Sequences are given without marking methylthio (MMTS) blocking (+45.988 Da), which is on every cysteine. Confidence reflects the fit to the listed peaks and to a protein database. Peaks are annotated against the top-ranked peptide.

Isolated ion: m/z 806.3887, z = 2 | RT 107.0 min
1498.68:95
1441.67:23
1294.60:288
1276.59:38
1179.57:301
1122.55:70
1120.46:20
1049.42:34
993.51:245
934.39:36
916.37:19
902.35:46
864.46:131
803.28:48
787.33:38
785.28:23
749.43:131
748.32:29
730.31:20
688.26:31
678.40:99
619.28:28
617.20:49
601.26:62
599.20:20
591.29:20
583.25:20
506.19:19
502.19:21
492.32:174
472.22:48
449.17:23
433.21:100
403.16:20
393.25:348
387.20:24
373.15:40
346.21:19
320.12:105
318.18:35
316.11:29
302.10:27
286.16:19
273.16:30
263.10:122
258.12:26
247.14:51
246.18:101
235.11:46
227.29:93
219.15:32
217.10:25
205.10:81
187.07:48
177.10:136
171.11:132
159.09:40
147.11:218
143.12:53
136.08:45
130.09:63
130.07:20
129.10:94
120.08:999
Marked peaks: 120.08 imm F, 393.25 y3, 1179.57 y10, 1294.60 y11, 993.51 y8, 147.11 y1, 492.32 y4, 177.10 internal-GF-CO, 171.11 b2, 749.43 y6, 864.46 y7, 263.10 internal-FD, 320.12 internal-GFD, 246.18 y2, 433.21 b4, 678.40 y5, 1498.68 y13, 129.10 y1-H2O, 205.10 internal-GF, 1122.55 y9, 130.09 y1-NH3, 601.26 b6-H2O, 143.12 a2, 247.14 internal-VF, 187.07 internal-GE, 472.22 b5-H2O, 235.11 internal-FD-CO, 373.15 internal-DAW, 159.09 imm W, 1276.59 y11-H2O, 934.39 b9, 318.18 b3, 219.15 internal-VF-CO, 316.11 internal-GEE, 302.10 internal-DGE, 258.12 internal-AW, 1441.67 y12, 449.17 internal-FDGE, 1120.46 b10, 730.31 b7-H2O, 346.21 internal-VFV, 286.16 internal-WV, 916.37 b9-H2O
Top candidate: LGFDGEEDAWVFVK (99%)
Chemical formula: C76H106N16O23 | Calculated mass: 1610.7617 Da | Mass error: +0.7 ppm | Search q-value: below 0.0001 | Measured neutral mass: 1610.763 Da

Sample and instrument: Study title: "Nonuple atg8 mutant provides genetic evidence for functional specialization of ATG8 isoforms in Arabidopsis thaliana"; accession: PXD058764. The sample was obtained from Arabidopsis thaliana. Conditions of this sample: strain: Col-0; material: seedlings, 7-day-old; extract: streptavidin pull-down of biotinylated proteins, on-bead trypsin digest. enzyme=trypsin. The measurements used Orbitrap Exploris 480 as the mass spectrometer and HCD for fragmentation.